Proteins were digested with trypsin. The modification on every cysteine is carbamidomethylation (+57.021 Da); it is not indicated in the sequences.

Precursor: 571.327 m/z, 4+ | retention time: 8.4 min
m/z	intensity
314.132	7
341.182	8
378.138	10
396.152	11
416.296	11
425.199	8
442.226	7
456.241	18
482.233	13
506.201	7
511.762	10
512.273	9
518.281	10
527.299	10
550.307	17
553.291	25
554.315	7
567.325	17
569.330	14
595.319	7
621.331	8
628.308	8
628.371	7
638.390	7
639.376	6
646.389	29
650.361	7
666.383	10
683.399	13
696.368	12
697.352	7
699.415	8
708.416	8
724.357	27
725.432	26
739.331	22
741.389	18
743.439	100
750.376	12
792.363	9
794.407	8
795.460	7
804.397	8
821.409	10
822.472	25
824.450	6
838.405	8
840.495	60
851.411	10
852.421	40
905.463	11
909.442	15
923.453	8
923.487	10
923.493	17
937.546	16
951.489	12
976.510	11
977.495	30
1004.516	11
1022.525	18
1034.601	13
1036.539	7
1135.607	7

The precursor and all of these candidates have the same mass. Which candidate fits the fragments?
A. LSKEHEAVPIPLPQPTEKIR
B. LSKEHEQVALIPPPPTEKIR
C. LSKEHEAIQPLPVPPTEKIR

Choice B (LSKEHEQVALIPPPPTEKIR). A count of matched b and y ions gives 5 for A, 13 for B and 7 for C.

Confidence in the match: firm, 99%
What each peak is: 378.138 (int EHE-H2O); 396.152 (int EHE); 416.296 (y3); 482.233 (int SKEH); 511.762 (b9²⁺); 567.325 (a5); 569.330 (int PTEKI); 595.319 (b5); 628.371 (y5-H2O); 646.389 (y5); 666.383 (int PPTEKI); 696.368 (a6); 724.357 (b6); 725.432 (y6-H2O); 743.439 (y6); 822.472 (y7-H2O); 840.495 (y7); 852.421 (b7); 923.493 (a8); 937.546 (y8); 951.489 (b8); 1004.516 (b9-H2O); 1022.525 (b9); 1034.601 (y9); 1135.607 (b10)